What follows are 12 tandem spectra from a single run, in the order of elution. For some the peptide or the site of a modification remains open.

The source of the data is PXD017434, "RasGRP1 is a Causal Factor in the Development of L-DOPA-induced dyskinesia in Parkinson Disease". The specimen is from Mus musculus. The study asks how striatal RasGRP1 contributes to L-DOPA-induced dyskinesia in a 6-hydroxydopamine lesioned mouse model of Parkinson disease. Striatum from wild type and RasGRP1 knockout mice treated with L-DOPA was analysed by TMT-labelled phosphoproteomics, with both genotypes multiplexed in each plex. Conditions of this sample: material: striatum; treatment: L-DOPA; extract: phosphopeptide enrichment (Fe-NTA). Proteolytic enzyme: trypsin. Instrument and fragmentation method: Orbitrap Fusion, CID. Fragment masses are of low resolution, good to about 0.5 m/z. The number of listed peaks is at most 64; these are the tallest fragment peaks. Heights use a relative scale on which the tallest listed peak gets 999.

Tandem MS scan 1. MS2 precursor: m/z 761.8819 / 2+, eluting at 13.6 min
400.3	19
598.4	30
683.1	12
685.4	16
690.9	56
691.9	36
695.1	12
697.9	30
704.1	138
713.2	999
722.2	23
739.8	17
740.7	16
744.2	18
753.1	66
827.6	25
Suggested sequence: [TMT6plex]-RS[Phospho]PTSSPTPQR (uncertain, 55%); [TMT6plex]-RSPTS[Phospho]SPTPQR (outside chance, 15%); [TMT6plex]-RSPTSS[Phospho]PTPQR (outside chance, 10%); [TMT6plex]-RSPT[Phospho]SSPTPQR (outside chance, 5%)
The peaks do not settle the modification site.
Precursor neutral mass: 1521.749 Da
Peak annotations (top candidate):
- 400.3: y3
- 598.4: y5
- 713.2: precursor-H3PO4²⁺
- 753.1: precursor-H2O²⁺
- 827.6: b6-H3PO4

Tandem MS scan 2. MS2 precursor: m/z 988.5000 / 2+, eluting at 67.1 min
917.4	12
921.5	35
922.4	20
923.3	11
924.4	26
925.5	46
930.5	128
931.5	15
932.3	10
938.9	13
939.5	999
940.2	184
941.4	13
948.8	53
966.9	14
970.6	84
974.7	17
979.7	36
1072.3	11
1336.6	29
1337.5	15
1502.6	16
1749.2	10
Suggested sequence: [TMT6plex]-SRS[Phospho]PSTESQLMSK[TMT6plex] (favoured, 70%); [TMT6plex]-S[Phospho]RSPSTESQLMSK[TMT6plex] (outside chance, 15%)
The peaks do not settle the modification site.
Precursor neutral mass: 1974.985 Da
Peak annotations (top candidate):
- 925.5: b6
- 939.5: precursor-H3PO4²⁺
- 979.7: precursor-H2O²⁺
- 1336.6: y10
- 1337.5: y10 iso1
- 1502.6: b12-H3PO4

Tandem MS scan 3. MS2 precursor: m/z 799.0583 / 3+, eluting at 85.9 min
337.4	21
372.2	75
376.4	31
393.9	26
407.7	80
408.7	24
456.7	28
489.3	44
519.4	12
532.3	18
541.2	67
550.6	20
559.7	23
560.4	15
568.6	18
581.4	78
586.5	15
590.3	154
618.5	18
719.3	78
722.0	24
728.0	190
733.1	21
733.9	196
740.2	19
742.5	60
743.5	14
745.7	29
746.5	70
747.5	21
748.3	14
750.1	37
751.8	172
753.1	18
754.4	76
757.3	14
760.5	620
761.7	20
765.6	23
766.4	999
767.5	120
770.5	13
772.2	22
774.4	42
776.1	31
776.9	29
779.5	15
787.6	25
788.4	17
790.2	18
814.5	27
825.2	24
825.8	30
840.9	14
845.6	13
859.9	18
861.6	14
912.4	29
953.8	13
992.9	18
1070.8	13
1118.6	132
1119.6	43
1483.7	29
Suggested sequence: [TMT6plex]-S[Phospho]K[TMT6plex]SAPTS[Phospho]PC[Carbamidomethyl]DQELK[TMT6plex] (favoured, 65%); [TMT6plex]-SK[TMT6plex]S[Phospho]APTS[Phospho]PC[Carbamidomethyl]DQELK[TMT6plex] (outside chance, 20%); [TMT6plex]-S[Phospho]K[TMT6plex]SAPT[Phospho]SPC[Carbamidomethyl]DQELK[TMT6plex] (outside chance, 5%)
The peaks do not settle the modification site.
Precursor neutral mass: 2394.153 Da
Peak annotations (top candidate):
- 372.2: b3-H3PO4²⁺
- 376.4: y1
- 407.7: b4-H3PO4²⁺
- 489.3: y2
- 559.7: y7²⁺
- 590.3: b7-H3PO4²⁺
- 719.3: b9-H3PO4²⁺
- 742.5: y10²⁺
- 746.5: y4
- 747.5: y4 iso1
- 754.4: b2
- 766.4: precursor-H3PO4³⁺
- 814.5: b4-H3PO4
- 912.4: b4
- 1118.6: y7
- 1119.6: y7 iso1
- 1483.7: y10

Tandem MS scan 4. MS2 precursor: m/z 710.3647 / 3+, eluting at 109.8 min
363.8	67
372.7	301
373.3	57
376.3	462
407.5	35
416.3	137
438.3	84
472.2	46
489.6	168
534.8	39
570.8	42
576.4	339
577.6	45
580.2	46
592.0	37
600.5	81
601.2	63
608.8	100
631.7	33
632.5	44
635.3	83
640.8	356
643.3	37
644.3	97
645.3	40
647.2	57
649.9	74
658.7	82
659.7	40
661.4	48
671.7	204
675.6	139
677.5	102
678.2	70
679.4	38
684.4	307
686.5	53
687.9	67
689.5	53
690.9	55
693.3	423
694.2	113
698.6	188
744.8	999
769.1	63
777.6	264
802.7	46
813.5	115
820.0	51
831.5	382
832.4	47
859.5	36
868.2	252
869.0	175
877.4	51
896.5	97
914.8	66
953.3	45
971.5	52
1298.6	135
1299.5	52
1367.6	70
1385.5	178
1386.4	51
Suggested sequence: [TMT6plex]-STS[Phospho]IDTGPTESPASLK[TMT6plex] (uncertain, 45%); [TMT6plex]-ST[Phospho]SIDTGPTESPASLK[TMT6plex] (uncertain, 40%); [TMT6plex]-S[Phospho]TSIDTGPTESPASLK[TMT6plex] (outside chance, 10%)
The peaks do not settle the modification site.
Precursor neutral mass: 2128.072 Da
Peak annotations (top candidate):
- 372.7: y5²⁺
- 376.3: y1
- 416.3: y6²⁺
- 489.6: y2
- 534.8: b8²⁺
- 576.4: y3
- 580.2: y9²⁺
- 600.5: b4-H3PO4
- 608.8: y10²⁺
- 640.8: b10-H2O²⁺
- 644.3: b11-H3PO4²⁺
- 658.7: y11²⁺
- 684.4: b11-H2O²⁺
- 693.3: b11²⁺
- 744.8: y5
- 777.6: b13²⁺
- 813.5: b5
- 831.5: y6
- 832.4: y6 iso1
- 877.4: b15²⁺
- 896.5: b6-H2O
- 971.5: b7
- 1298.6: b10
- 1299.5: b10 iso1
- 1385.5: b11
- 1386.4: b11 iso1

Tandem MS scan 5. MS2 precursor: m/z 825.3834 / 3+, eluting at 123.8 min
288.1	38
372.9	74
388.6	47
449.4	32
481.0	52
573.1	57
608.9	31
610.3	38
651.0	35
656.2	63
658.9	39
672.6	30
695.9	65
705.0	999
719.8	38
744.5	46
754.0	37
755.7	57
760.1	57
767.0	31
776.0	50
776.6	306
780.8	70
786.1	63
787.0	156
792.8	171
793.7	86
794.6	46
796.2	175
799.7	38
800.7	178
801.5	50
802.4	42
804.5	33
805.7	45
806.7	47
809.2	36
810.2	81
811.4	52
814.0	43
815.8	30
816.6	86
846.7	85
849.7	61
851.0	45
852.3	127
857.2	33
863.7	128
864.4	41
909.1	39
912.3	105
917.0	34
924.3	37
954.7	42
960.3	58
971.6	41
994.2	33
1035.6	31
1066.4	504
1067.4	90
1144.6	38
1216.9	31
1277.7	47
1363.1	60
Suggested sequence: [TMT6plex]-MGPSSS[Phospho]PIPS[Phospho]PSPSPTDSK[TMT6plex] (uncertain, 40%); [TMT6plex]-MGPSS[Phospho]SPIPS[Phospho]PSPSPTDSK[TMT6plex] (outside chance, 20%); [TMT6plex]-MGPS[Phospho]SSPIPS[Phospho]PSPSPTDSK[TMT6plex] (outside chance, 15%); [TMT6plex]-MGPSSS[Phospho]PIPSPS[Phospho]PSPTDSK[TMT6plex] (outside chance, 5%)
The peaks do not settle the modification site.
Precursor neutral mass: 2473.128 Da
Peak annotations (top candidate):
- 705.0: y11²⁺
- 776.6: y5
- 792.8: precursor-H3PO4³⁺
- 800.7: b14-H3PO4²⁺ or y13-H2O²⁺
- 810.2: y13²⁺
- 846.7: y6-NH3
- 863.7: y6
- 1066.4: b8
- 1067.4: b8 iso1
- 1144.6: y9

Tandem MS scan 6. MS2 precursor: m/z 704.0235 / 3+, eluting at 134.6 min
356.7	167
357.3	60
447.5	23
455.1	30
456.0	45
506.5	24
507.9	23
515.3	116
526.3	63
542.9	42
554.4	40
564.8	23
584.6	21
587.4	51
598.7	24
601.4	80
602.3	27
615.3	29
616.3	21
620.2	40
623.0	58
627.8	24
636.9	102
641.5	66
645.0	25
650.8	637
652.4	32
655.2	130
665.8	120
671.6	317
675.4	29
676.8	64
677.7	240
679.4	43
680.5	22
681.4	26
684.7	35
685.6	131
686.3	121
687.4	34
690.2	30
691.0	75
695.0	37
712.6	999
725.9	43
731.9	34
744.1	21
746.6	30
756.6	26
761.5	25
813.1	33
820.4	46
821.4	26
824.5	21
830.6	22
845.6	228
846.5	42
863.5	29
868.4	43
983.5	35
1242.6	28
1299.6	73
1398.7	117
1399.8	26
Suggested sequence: [TMT6plex]-LSQMGVT[Phospho]TDGVPAQQLR (favoured, 75%); [TMT6plex]-LSQMGVTT[Phospho]DGVPAQQLR (outside chance, 25%)
The peaks do not settle the modification site.
Precursor neutral mass: 2109.049 Da
Peak annotations (top candidate):
- 356.7: y6²⁺
- 515.3: b8-H3PO4²⁺
- 542.9: y10²⁺
- 584.6: y11-H3PO4²⁺
- 601.4: b10-H3PO4²⁺
- 615.3: y5
- 650.8: b10²⁺
- 671.6: precursor-H3PO4³⁺
- 712.6: y6
- 746.6: b5
- 845.6: b6
- 846.5: b6 iso1
- 868.4: y8
- 983.5: y9
- 1242.6: b9
- 1299.6: b10
- 1398.7: b11
- 1399.8: b11 iso1

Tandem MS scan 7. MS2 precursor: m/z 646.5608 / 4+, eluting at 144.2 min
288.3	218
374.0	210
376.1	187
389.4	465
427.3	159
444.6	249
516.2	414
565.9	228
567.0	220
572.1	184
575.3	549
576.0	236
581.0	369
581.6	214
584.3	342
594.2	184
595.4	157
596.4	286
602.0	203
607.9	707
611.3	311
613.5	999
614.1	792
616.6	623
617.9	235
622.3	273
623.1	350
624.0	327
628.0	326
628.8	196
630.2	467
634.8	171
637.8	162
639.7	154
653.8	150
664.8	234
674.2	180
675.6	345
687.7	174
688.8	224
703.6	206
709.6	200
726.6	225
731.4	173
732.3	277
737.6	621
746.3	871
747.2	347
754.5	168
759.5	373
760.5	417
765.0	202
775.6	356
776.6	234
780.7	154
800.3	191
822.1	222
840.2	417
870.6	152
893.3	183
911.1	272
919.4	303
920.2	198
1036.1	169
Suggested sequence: [TMT6plex]-ETTGGAPTMS[Phospho]PDLEQEQLTIR (favoured, 75%); [TMT6plex]-ETTGGAPT[Phospho]MSPDLEQEQLTIR (outside chance, 20%)
The peaks do not settle the modification site.
Precursor neutral mass: 2582.214 Da
Peak annotations (top candidate):
- 288.3: y2
- 389.4: y3
- 623.1: y10²⁺
- 630.2: y5
- 746.3: b6
- 747.2: b6 iso1
- 759.5: y6
- 775.6: b13-H2O²⁺
- 822.1: y14-H3PO4²⁺
- 919.4: y15²⁺

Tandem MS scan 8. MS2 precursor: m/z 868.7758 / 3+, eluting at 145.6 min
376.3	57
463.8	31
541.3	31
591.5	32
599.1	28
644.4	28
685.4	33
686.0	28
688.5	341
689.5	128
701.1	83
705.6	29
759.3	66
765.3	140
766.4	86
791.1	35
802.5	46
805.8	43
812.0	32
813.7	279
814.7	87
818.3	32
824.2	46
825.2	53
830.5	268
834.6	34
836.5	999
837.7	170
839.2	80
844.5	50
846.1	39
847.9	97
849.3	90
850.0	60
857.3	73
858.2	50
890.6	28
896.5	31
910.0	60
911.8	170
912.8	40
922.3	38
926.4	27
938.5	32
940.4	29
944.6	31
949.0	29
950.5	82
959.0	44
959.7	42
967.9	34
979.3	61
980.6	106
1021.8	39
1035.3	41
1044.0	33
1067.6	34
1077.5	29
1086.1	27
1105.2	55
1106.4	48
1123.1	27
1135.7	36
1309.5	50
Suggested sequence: [TMT6plex]-SVSS[Phospho]IPVPQDIMDTHPASGK[TMT6plex] (uncertain, 40%); [TMT6plex]-SVS[Phospho]SIPVPQDIMDTHPASGK[TMT6plex] (outside chance, 35%); [TMT6plex]-S[Phospho]VSSIPVPQDIMDTHPASGK[TMT6plex] (outside chance, 25%)
The peaks do not settle the modification site.
Precursor neutral mass: 2603.306 Da
Peak annotations (top candidate):
- 376.3: y1
- 591.5: y4
- 685.4: b5-H3PO4
- 688.5: y5
- 689.5: y5 iso1
- 701.1: y11²⁺
- 765.3: b5-H2O or y12²⁺
- 813.7: y13²⁺
- 836.5: precursor-H3PO4³⁺
- 910.0: b15-H3PO4²⁺
- 911.8: y15²⁺
- 926.4: y7
- 967.9: y16²⁺
- 979.3: b7

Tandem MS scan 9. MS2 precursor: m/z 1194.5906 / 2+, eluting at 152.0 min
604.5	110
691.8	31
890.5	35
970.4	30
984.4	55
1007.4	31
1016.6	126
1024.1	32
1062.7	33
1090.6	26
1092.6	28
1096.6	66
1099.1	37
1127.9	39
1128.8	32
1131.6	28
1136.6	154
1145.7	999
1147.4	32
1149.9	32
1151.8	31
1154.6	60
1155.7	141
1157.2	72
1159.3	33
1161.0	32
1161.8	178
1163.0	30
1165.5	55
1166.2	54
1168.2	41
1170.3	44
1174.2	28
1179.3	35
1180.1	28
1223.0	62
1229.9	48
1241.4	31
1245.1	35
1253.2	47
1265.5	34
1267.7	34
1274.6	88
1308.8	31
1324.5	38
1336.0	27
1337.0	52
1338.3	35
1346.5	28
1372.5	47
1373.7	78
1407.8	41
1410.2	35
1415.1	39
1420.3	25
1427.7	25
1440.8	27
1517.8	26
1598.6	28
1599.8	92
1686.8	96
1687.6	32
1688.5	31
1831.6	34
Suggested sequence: [TMT6plex]-QYTS[Phospho]PEEIDAQLQAEK[TMT6plex] (uncertain, 55%); [TMT6plex]-QYT[Phospho]SPEEIDAQLQAEK[TMT6plex] (outside chance, 35%)
The peaks do not settle the modification site.
Precursor neutral mass: 2387.167 Da
Peak annotations (top candidate):
- 604.5: b3-H2O
- 1016.6: y7
- 1131.6: y8
- 1145.7: precursor-H3PO4²⁺
- 1274.6: b9-H3PO4
- 1372.5: b9
- 1373.7: y10
- 1599.8: y12

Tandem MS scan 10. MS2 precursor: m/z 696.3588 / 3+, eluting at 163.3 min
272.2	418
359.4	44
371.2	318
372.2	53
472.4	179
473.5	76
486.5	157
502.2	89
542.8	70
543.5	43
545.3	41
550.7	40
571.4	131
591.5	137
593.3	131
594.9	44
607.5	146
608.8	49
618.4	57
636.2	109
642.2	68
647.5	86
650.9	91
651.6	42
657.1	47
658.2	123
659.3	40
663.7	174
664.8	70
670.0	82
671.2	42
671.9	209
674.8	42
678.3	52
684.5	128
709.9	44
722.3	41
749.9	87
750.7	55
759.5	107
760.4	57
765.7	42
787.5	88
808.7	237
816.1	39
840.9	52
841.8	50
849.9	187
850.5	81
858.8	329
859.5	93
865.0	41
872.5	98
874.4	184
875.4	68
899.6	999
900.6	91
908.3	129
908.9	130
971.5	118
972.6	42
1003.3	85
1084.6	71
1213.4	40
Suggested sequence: [TMT6plex]-ITFT[Phospho]PSSGISSEVTVPR (favoured, 75%); [TMT6plex]-ITFTPS[Phospho]SGISSEVTVPR (outside chance, 10%); [TMT6plex]-ITFTPSS[Phospho]GISSEVTVPR (outside chance, 5%)
The peaks do not settle the modification site.
Precursor neutral mass: 2086.055 Da
Peak annotations (top candidate):
- 272.2: y2
- 371.2: y3
- 372.2: y3 iso1
- 472.4: y4
- 473.5: y4 iso1
- 502.2: b8-H3PO4²⁺
- 550.7: b8²⁺
- 571.4: y5
- 591.5: b3
- 607.5: b9²⁺
- 650.9: b10²⁺
- 658.2: y13²⁺
- 663.7: precursor-H3PO4³⁺
- 709.9: b12-H3PO4²⁺
- 749.9: b12-H2O²⁺
- 787.5: y7
- 808.7: b13²⁺
- 849.9: b14-H2O²⁺
- 858.8: b14²⁺
- 874.4: y8
- 875.4: y8 iso1
- 899.6: b15-H2O²⁺
- 908.3: b16-H3PO4²⁺
- 908.9: b15²⁺

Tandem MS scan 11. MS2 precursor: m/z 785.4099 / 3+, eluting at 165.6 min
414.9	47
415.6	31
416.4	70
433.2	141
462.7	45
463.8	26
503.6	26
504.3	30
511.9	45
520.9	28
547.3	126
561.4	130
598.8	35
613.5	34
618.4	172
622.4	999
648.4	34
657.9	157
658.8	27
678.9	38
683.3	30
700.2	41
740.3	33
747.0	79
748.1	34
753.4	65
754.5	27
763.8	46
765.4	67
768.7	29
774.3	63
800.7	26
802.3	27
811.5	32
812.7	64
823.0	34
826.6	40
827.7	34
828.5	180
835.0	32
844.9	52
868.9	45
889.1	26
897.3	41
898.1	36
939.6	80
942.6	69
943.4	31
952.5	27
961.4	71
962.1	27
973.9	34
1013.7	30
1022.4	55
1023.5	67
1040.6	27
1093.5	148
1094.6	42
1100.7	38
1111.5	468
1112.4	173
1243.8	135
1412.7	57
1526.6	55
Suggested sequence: [TMT6plex]-SQS[Phospho]VDITAPGFNPLGGAGK[TMT6plex] (favoured, 75%); [TMT6plex]-S[Phospho]QSVDITAPGFNPLGGAGK[TMT6plex] (outside chance, 25%)
The peaks do not settle the modification site.
Precursor neutral mass: 2353.208 Da
Peak annotations (top candidate):
- 433.2: y2
- 504.3: y3
- 547.3: b8-H2O²⁺ or b14-H3PO4³⁺
- 561.4: y4
- 618.4: y5
- 622.4: y11²⁺
- 657.9: y12²⁺ or b11-H3PO4²⁺
- 811.5: y7-NH3
- 828.5: y7
- 868.9: b14²⁺
- 939.6: b6
- 1023.5: b7-NH3
- 1040.6: b7
- 1093.5: b8-H2O
- 1094.6: b8-H2O iso1
- 1111.5: b8
- 1112.4: b8 iso1
- 1243.8: y11
- 1412.7: b11
- 1526.6: b12

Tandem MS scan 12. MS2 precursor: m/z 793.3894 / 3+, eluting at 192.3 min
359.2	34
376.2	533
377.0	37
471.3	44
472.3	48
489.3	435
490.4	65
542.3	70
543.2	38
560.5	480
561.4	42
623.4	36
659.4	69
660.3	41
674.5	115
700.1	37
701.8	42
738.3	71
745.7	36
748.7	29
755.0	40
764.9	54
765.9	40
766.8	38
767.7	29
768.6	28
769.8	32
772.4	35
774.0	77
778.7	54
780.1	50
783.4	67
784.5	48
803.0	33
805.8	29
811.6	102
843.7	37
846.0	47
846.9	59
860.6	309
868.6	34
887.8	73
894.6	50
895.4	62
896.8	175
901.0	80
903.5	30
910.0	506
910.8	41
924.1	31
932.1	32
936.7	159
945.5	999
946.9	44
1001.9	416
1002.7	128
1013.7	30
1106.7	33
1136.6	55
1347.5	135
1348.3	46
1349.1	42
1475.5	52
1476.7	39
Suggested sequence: [TMT6plex]-ETS[Phospho]PETS[Phospho]LIQDEVALK[TMT6plex] (uncertain, 45%); [TMT6plex]-ETS[Phospho]PET[Phospho]SLIQDEVALK[TMT6plex] (outside chance, 30%); [TMT6plex]-ET[Phospho]S[Phospho]PETSLIQDEVALK[TMT6plex] (outside chance, 10%); [TMT6plex]-ET[Phospho]SPETS[Phospho]LIQDEVALK[TMT6plex] (outside chance, 5%)
The peaks do not settle the modification site.
Precursor neutral mass: 2377.146 Da
Peak annotations (top candidate):
- 376.2: y1
- 472.3: y2-NH3
- 489.3: y2
- 490.4: y2 iso1
- 560.5: y3
- 561.4: y3 iso1
- 659.4: y4
- 674.5: b9²⁺
- 738.3: b10²⁺
- 811.6: b12-H3PO4²⁺
- 860.6: b12²⁺
- 896.8: b14-H3PO4²⁺
- 903.5: y6
- 910.0: b13²⁺
- 936.7: b14-H2O²⁺
- 945.5: b14²⁺
- 1001.9: b15²⁺
- 1136.6: b8-H3PO4
- 1347.5: b9
- 1475.5: b10
- 1476.7: b10 iso1